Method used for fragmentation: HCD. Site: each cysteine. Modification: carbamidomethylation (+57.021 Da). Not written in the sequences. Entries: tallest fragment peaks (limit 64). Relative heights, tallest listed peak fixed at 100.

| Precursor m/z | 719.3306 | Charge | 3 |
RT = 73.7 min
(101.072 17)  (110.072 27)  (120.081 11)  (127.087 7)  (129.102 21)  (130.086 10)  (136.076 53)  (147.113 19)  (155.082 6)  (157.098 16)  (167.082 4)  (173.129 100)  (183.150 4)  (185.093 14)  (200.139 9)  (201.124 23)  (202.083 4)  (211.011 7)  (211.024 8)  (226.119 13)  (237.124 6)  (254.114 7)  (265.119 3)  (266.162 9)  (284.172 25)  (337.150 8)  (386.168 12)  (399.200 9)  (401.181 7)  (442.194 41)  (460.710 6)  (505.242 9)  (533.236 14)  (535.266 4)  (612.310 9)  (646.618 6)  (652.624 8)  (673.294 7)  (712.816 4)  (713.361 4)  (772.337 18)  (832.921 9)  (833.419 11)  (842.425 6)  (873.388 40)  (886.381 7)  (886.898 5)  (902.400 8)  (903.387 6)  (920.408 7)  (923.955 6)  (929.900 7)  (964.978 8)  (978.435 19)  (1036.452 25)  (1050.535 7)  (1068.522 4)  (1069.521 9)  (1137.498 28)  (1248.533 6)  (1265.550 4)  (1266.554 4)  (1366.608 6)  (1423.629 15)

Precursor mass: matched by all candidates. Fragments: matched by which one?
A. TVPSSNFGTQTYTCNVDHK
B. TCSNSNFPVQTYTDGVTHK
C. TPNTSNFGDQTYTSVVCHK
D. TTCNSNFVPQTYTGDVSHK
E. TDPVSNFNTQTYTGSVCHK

A; TVPSSNFGTQTYTCNVDHK.

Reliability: 99%
Matched peaks: 173.129 -> a2; 136.076 -> Y immonium; 873.388 -> y7; 1137.498 -> y9; 110.072 -> H immonium; 284.172 -> y2; 1036.452 -> y8; 201.124 -> b2; 129.102 -> y1-H2O; 978.435 -> y17 2+; 147.113 -> y1; 772.337 -> y6; 101.072 -> Q immonium; 157.098 -> int(PS-CO); 1423.629 -> y12; 533.236 -> int(PSSNF); 185.093 -> int(PS); 386.168 -> int(PSSN); 120.081 -> F immonium; 130.086 -> y1-NH3; 612.310 -> y5; 399.200 -> y3; 266.162 -> y2-H2O; 652.624 -> y17 3+; 929.900 -> y16 2+; 237.124 -> int(TY-CO); 1248.533 -> y10-NH3; 1366.608 -> y11; 167.082 -> int(PS-H2O); 1266.554 -> b12-NH3; 202.083 -> int(SN); 1265.550 -> y10; 265.119 -> int(TY)